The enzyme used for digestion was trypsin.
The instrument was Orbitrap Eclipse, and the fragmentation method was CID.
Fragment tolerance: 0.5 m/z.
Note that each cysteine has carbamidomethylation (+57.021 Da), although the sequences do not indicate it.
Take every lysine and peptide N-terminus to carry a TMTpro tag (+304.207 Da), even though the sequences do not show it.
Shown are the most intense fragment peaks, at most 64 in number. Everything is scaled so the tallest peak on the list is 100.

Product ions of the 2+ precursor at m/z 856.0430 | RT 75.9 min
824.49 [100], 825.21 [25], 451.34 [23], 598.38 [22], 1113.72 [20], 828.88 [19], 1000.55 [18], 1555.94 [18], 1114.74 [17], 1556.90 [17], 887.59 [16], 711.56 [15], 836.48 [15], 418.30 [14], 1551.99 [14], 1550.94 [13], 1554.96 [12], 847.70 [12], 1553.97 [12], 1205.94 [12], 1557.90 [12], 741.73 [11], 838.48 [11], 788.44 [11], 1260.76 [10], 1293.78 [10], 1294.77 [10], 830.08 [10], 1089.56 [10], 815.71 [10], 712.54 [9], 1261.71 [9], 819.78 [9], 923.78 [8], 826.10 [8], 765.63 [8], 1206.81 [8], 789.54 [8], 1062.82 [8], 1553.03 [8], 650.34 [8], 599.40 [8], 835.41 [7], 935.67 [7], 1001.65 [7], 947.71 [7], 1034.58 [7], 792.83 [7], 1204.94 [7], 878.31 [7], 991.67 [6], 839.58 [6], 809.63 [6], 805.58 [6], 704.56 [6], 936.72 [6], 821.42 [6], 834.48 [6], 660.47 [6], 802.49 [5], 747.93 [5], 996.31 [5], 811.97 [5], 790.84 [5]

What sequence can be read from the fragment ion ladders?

Precursor m/z = 856.0430, charge = 2+, neutral mass = 1710.071 Da.

Starting from water plus a proton (19.018), the y series reads from the C-terminus:
y1 451.34: +432.32 = K(+304.21)
y2 598.38: +147.04 = F
y3 711.56: +113.18 = L/I
y4 824.49: +112.93 = L/I
y? 1293.78: +469.29 = an open gap
Between the last y ion and the whole peptide (MH+): 417.30 = L/I with the terminal +304.21

b-ion ladder, read starting at the N-terminus, from a single proton (1.007):
b1 418.30: +417.29 = L/I with the terminal +304.21
b3 660.47: +242.17 = possibly E + L/I, or N + Q (order not shown)
b4 788.44: +127.97 = Q
b5 887.59: +99.15 = V
b6 1000.55: +112.96 = L/I
b7 1113.72: +113.17 = L/I
b8 1260.76: +147.04 = F
MH+ less water exceeds the last b ion by 432.31, corresponding to K(+304.21)

Result: L[242.17 Da]QVLLFK, incomplete where a mass is shown. Mass does not tell L from I, so L stands for either.

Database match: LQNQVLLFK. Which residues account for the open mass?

The gap of 242.17 is QN, calculated 242.102.
The whole peptide comes to 1710.069 Da, against 1710.071 measured.

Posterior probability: 99%
What each peak is: y1 +K (451.34), y2 +F (598.38), y3 +L (711.56), y4 +L (824.49), y8 (1293.78), b1 +L (418.30), b3 +QN (660.47), b4 +Q (788.44), b5 +V (887.59), b6 +L (1000.55), b7 +L (1113.72), b8 +F (1260.76), y6-NH3 (1034.58), y2 iso1 (599.40), y3 iso1 (712.54), b6 iso1 (1001.65), b7 iso1 (1114.74), b8 iso1 (1261.71), y8 iso1 (1294.77)